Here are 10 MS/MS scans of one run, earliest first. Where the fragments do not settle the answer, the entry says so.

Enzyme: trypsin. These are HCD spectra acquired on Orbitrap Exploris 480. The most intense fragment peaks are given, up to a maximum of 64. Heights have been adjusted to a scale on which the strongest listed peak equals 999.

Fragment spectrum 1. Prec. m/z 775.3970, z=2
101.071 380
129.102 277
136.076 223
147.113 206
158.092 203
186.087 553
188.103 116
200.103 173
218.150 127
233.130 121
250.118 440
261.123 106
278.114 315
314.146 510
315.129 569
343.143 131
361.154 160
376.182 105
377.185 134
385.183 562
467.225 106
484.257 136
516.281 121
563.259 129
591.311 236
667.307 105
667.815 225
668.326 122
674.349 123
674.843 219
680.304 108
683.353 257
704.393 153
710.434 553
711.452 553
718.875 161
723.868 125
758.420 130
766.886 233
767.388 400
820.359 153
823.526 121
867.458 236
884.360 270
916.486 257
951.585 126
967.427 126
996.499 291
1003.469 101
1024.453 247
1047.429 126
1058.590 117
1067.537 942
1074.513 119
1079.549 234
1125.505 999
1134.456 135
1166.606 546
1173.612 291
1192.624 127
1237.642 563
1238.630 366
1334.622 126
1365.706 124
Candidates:
#1 YNVVGVTNGEDALAK (35%)
Assigned peaks: 129.102 y1-H2O, 136.076 imm. Y, 147.113 y1, 218.150 y2, 250.118 a2, 278.114 b2, 377.185 b3, 766.886 p-NH3^2+, 767.388 p-NH3^2+ isotope, 1173.612 y12
Another precursor seems to contribute: TLHPDNM[Oxidation]AAGPASYGM[Oxidation]TDTMGR/3 at m/z 776.00, with 680.304 y6, 884.360 y8, 967.427 b9, 1024.453 b10, 1047.429 y9, 1134.456 y10

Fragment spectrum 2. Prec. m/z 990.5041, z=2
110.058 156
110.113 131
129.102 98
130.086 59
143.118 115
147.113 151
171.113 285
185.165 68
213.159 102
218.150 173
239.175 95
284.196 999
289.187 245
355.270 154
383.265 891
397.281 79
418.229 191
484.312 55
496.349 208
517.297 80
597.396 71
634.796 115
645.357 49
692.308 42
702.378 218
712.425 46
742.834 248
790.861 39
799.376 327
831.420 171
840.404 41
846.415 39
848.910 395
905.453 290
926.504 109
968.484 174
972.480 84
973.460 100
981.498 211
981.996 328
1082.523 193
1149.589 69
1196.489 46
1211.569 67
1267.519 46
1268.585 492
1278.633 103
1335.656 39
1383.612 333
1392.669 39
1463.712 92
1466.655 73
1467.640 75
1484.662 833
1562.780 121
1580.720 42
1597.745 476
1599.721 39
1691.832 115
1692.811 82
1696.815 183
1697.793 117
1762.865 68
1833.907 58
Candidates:
#1 AVIVITDGENHEGGAVEAAK (99%)
Assigned peaks: 129.102 y1-H2O, 130.086 y1-NH3, 143.118 a2, 147.113 y1, 171.113 b2, 185.165 int. VI-CO, 213.159 int. VI, 218.150 y2, 284.196 b3, 289.187 y3, 355.270 a4, 383.265 b4, 418.229 y4, 496.349 b5, 517.297 y5, 597.396 b6, 634.796 y13^2+, 645.357 y7, 692.308 y14^2+, 702.378 y8, 712.425 b7, 742.834 y15^2+, 790.861 y16-NH3^2+, 799.376 y16^2+, 831.420 y9, 840.404 y17-NH3^2+, 846.415 b17^2+, 848.910 y17^2+, 905.453 y18^2+, 968.484 y10, 981.498 p-H2O^2+, 981.996 p-NH3^2+, 1082.523 y11, 1149.589 b11, 1211.569 y12, 1268.585 y13, 1278.633 b12, 1335.656 b13, 1383.612 y14, 1392.669 b14, 1463.712 b15, 1466.655 y15-H2O, 1467.640 y15-NH3, 1484.662 y15, 1562.780 b16, 1580.720 y16-NH3, 1597.745 y16, 1691.832 b17, 1696.815 y17, 1762.865 b18, 1833.907 b19

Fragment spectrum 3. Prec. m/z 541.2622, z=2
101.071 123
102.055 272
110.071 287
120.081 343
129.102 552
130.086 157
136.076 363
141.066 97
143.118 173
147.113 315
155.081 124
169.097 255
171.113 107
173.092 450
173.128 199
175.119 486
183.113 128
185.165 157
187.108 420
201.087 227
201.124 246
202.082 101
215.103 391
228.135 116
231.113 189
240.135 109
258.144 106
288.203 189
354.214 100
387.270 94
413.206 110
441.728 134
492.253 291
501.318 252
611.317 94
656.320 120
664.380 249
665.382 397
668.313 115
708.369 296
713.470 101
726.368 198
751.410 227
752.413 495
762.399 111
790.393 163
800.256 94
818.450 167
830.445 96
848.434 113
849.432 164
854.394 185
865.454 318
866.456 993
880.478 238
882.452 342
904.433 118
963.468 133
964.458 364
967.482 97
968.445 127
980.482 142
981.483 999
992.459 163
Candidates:
#1 TDGIYEVER (40%)
#2 TMEDTKATGK (15%)
Another sequence also explains some of the peaks.
Assigned peaks, taking the likeliest candidate: 102.055 imm. E, 136.076 imm. Y, 175.119 y1, 865.454 y7, 980.482 y8

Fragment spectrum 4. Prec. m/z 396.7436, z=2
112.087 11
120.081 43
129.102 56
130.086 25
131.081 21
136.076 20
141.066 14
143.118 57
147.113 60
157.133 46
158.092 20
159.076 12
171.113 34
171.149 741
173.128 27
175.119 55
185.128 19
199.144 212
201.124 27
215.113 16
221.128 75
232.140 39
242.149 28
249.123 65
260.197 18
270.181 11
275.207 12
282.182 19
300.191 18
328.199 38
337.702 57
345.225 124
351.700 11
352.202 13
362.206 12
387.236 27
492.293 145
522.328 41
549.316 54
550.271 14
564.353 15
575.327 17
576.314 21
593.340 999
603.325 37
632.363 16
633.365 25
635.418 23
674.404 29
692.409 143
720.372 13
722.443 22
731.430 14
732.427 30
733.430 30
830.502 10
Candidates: no peptide assigned
Part of the spectrum fits: VVTFLGR/2 at m/z 396.24, with 175.119 y1, 199.144 b2, 232.140 y2, 300.191 b3, 345.225 y3, 492.293 y4, 593.340 y5, 692.409 y6

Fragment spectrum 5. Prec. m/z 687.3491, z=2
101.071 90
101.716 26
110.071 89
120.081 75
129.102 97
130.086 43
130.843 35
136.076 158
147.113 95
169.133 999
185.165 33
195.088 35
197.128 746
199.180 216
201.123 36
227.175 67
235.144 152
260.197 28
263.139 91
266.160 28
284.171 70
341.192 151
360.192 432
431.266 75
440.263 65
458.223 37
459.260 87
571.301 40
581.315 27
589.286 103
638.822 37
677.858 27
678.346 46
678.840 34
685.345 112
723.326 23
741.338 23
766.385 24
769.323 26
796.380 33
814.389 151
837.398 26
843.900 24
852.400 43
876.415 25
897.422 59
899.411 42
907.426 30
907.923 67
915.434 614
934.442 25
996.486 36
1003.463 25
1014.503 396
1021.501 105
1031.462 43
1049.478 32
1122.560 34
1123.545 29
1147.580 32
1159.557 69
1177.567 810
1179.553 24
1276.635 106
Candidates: unidentified

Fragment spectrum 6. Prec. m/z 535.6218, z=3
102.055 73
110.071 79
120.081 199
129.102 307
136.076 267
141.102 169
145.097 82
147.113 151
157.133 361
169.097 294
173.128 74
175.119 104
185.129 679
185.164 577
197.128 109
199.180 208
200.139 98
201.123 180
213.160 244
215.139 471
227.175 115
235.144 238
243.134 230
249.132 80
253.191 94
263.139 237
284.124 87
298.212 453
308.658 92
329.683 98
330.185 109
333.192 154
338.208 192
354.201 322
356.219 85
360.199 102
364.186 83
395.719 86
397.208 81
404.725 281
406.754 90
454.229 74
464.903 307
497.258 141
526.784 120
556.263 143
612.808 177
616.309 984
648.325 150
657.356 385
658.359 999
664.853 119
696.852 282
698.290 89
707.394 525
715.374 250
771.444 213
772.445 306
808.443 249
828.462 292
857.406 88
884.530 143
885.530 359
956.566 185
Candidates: none found

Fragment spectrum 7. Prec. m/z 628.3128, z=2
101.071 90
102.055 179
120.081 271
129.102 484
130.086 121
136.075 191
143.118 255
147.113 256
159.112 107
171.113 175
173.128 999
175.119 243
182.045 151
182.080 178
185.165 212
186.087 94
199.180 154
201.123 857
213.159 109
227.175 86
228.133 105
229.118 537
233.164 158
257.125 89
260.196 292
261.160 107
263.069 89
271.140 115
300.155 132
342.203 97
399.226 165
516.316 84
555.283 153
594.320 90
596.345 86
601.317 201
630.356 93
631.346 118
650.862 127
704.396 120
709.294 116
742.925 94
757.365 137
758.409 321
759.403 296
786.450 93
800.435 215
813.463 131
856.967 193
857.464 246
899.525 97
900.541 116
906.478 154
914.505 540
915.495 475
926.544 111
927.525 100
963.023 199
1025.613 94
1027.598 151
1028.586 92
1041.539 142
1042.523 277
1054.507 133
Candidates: unknown
Part of the spectrum fits: DLLGVQNDLLR/2 at m/z 628.35, with 175.119 y1, 229.118 b2, 342.203 b3, 399.226 b4, 516.316 y4, 630.356 y5, 914.505 y8

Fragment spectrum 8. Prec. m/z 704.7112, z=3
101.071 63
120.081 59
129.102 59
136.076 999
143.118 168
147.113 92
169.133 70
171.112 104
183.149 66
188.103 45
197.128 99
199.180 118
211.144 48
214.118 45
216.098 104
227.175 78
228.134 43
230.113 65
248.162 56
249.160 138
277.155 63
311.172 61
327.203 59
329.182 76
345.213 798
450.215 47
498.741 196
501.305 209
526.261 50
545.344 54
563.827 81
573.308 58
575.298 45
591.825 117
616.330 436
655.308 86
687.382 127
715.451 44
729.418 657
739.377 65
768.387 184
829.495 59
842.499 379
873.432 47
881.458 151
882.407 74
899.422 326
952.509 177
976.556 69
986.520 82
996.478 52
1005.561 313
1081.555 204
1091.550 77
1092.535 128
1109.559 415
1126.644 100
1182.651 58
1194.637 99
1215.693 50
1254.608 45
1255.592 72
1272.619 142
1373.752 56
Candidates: unidentified
Part of the spectrum fits: GIGTLNNNDPLYIIDGVPTK/3 at m/z 705.38, with 147.113 y1, 171.112 b2, 228.134 b3, 248.162 y2, 329.182 b4, 345.213 y3, 501.305 y5, 616.330 y6, 729.418 y7, 842.499 y8, 899.422 b9, 996.478 b10, 1005.561 y9, 1109.559 b11, 1215.693 y11, 1272.619 b12

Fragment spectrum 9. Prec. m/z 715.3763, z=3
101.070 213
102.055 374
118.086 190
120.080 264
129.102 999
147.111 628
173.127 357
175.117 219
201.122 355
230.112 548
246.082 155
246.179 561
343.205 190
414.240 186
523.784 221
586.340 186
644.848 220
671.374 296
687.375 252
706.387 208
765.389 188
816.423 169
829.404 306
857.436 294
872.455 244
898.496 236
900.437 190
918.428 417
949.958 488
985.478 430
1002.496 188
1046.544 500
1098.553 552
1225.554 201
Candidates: not identified

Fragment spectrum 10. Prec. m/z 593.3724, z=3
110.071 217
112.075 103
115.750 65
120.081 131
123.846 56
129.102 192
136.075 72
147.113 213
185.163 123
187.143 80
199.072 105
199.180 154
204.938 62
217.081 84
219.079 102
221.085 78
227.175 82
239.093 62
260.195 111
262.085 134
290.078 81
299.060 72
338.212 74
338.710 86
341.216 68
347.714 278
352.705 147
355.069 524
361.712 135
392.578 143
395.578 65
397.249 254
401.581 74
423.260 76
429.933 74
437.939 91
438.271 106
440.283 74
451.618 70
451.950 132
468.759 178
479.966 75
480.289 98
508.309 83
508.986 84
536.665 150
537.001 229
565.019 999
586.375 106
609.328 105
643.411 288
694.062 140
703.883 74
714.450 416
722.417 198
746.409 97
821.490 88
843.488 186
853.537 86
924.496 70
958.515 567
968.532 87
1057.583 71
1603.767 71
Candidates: no confident match
Part of the spectrum fits: HKLETLVDEAGNVLIK/3 at m/z 593.67, with 147.113 y1, 260.195 y2, 643.411 y6, 714.450 y7, 722.417 b6, 821.490 b7, 843.488 y8, 958.515 y9, 1057.583 y10